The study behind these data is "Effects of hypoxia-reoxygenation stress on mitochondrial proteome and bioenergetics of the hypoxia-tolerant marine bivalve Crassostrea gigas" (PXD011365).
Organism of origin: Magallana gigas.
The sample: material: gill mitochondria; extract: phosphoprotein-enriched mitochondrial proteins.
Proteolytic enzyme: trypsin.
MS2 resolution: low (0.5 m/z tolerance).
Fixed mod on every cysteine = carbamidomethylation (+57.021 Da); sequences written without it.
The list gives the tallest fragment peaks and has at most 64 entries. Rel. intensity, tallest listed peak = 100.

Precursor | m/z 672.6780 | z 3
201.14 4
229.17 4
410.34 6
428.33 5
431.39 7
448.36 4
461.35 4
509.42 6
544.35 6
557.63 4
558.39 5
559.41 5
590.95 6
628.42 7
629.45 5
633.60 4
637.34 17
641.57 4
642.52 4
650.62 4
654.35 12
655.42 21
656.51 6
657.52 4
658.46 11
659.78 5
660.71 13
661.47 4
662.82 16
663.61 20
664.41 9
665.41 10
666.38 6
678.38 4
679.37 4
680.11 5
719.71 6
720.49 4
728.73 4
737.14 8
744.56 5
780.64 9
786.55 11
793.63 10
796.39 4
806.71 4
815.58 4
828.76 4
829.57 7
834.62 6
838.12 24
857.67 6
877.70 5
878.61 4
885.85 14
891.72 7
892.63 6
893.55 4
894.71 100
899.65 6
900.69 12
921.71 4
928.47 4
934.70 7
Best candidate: DIIDSNPFGSALQNLQQR (prob. 0.99)
Molecular formula: C86H138N26O30
Monoisotopic mass: 2015.0072 Da
Precursor error: +2.5 ppm
Matched intensity: 33%
Cleavages seen: 6 of 17
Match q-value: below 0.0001
Observed mass: 2015.012 Da
Order not shown by the fragments: D1-I2, S5-A11, Q13-L15, Q16-R18
Fragment ions:
ion	m/z
y3 +QQR	431.39
y6 +QNL	786.55
y7 +L	899.65
y14(2+)	780.64
y15(2+) +D	838.12
y16(2+) +I	894.71
b2 +DI	229.17
b15(2+)	793.63
y5 or b6	658.46